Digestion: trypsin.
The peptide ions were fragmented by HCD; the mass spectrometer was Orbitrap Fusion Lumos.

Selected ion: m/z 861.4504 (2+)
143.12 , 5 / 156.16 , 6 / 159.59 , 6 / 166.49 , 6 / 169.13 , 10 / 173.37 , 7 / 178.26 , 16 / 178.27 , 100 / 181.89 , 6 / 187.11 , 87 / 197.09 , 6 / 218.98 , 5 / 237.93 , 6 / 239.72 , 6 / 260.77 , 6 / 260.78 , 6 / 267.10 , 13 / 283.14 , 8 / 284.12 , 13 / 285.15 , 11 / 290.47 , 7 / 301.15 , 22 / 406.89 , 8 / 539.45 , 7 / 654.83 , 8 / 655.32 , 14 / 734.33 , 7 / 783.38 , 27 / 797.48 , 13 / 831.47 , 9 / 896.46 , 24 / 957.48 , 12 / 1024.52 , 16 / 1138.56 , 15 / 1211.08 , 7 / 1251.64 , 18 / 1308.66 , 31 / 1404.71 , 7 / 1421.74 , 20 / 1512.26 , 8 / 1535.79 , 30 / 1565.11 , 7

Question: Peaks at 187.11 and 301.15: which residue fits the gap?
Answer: Subtraction gives 114.04, which matches the residue mass of asparagine (N) (114.04).

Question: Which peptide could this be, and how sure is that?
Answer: FQEHLQLQNLGINPA
Certainty: 99%

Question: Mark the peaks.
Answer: 187.11 (y(2)), 283.14 (y(3)-18), 284.12 (y(3)-17), 285.15 (internal-NLG), 301.15 (y(3)), 654.83 (b(11)^2), 655.32 (b(5)), 783.38 (b(6)), 896.46 (b(7)), 1024.52 (b(8)), 1138.56 (b(9)), 1251.64 (b(10)), 1308.66 (b(11)), 1404.71 (b(12)-17), 1421.74 (b(12)), 1535.79 (b(13))

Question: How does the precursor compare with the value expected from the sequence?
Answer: The calculated m/z equals 861.4521; accordingly, the error equals -2.0 ppm.

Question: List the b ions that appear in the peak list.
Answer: b5, b6, b7, b8, b9, b10, b11, b12 and b13.

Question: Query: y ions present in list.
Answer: y2 and y3.

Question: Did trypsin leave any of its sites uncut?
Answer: Zero missed sites.